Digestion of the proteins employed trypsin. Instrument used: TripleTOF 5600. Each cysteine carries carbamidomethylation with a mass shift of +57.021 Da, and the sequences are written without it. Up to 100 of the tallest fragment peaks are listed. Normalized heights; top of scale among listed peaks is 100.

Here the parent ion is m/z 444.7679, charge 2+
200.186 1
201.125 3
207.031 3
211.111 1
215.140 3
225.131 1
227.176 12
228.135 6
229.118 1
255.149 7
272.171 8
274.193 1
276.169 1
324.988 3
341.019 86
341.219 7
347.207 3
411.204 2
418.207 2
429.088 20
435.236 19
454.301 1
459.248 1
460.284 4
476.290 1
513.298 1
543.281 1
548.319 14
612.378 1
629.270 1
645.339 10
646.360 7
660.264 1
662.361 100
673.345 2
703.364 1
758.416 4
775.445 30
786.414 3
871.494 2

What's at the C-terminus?
Arginine (R).

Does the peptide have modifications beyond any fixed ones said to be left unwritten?
None.

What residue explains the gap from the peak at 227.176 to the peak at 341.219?
The gap is 114.043, which matches asparagine (N), residue mass 114.043.

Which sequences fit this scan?
ILNLYPR
Certainty: near certain

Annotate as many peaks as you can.
662.361 -> y5, 775.445 -> y6, 435.236 -> y3, 548.319 -> y4, 227.176 -> b2, 645.339 -> y5-NH3, 272.171 -> y2, 341.219 -> b3, 255.149 -> y2-NH3, 228.135 -> internal LN, 758.416 -> y6-NH3, 418.207 -> y3-NH3, 454.301 -> b4

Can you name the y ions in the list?
y2, y3, y4, y5 and y6.